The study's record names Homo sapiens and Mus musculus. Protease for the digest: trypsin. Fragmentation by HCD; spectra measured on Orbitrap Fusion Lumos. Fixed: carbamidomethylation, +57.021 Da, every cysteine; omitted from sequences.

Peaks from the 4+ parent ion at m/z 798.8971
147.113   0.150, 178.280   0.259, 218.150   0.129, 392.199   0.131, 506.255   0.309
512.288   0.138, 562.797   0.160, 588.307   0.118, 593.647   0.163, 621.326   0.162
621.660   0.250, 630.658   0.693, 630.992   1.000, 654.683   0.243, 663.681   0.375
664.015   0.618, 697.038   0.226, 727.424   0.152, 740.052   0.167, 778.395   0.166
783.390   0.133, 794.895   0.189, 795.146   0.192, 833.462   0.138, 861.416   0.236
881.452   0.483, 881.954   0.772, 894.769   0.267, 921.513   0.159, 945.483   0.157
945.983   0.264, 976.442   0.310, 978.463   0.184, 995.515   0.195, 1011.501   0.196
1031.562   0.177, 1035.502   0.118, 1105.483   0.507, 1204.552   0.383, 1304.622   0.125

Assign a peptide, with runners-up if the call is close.
FLNRHDLDLICRAHQVVEDGYEFFAK - 99%

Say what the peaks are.
147.11 = y1 +K, 218.15 = y2 +A, 512.29 = y4 +FF, 861.42 = y7 +GYE, 976.44 = y8 +D, 1105.48 = y9 +E, 1204.55 = y10 +V, 978.46 = y16^2, 783.39 = b6, 392.20 = b6^2, 1011.50 = b8 +LD, 506.26 = b8^2, 562.80 = b9^2 +L, 881.45 = b14^2, 945.48 = b15^2 +Q, 630.66 = b15^3, 663.68 = b16^3 +V, 630.99 = b15^3 M+1, 664.02 = b16^3 M+1, 881.95 = b14^2 M+1, 945.98 = b15^2 M+1

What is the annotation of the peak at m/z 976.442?
The signal at m/z 976.442 corresponds to y8, namely the last 8 residues (DGYEFFAK), charge 1+.

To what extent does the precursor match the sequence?
The mass error is -0.6 ppm, as the calculated m/z is 798.8975.

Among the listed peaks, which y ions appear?
y1, y2, y4, y7, y8, y9, y10 and y16.